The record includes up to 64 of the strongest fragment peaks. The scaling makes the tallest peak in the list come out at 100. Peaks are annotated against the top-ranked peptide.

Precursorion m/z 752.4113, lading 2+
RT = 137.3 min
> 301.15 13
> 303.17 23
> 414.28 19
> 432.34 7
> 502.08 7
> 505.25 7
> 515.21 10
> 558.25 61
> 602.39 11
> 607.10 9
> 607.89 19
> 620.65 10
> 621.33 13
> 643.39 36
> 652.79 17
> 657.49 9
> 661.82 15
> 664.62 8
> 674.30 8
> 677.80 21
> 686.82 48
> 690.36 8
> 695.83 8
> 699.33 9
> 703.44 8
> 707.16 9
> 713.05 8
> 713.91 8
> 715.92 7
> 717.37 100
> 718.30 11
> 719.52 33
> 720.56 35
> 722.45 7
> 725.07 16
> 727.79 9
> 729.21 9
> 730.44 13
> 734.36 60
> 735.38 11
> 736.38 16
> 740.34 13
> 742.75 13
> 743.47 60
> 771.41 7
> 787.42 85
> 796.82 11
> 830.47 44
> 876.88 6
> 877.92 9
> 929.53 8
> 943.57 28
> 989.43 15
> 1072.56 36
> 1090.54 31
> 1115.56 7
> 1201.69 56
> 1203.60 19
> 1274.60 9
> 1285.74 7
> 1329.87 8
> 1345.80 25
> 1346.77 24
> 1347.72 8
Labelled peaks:
y2	303.17
y3	432.34
y5	674.30
y6	787.42
y8	989.43
y9	1090.54
y10	1203.60
b1	301.15
b2	414.28
b3	515.21
b4	602.39
b5	717.37
b6	830.47
b7	943.57
b8	1072.56
b9	1201.69
b10	1329.87
b5-18	699.33
precursor-18^2	743.47
b5 13C	718.30
Putative peptide: (tmt)-ALTSDILEEQR - near certain
Elemental formula: C61[13C]4H111N16[15N]O23
Bond coverage: 10 of 10
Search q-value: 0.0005
Neutral mass: 1502.808 Da

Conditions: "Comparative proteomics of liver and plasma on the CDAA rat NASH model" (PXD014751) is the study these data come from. Taxonomy: Rattus norvegicus. Rats were fed a choline-deficient L-amino acid-defined (CDAA) diet with cholesterol to induce NASH or a choline-supplemented (CSAA) control diet, and liver and plasma were profiled by TMT proteomics at 12 weeks to find fibrosis-predictive plasma biomarkers. Healthy and diseased animals were distributed equally across TMT plexes, and the results were integrated with liver RNA-Seq and histology. Sample conditions: strain: Han Wistar (RjHan:WI); time: 12 weeks on diet; diet: CDAA and CSAA animals mixed in one TMT plex. Cleavage enzyme: trypsin. Instrument: Orbitrap Fusion Lumos; fragmentation: CID. Fragment m/z values are accurate only to about 0.5.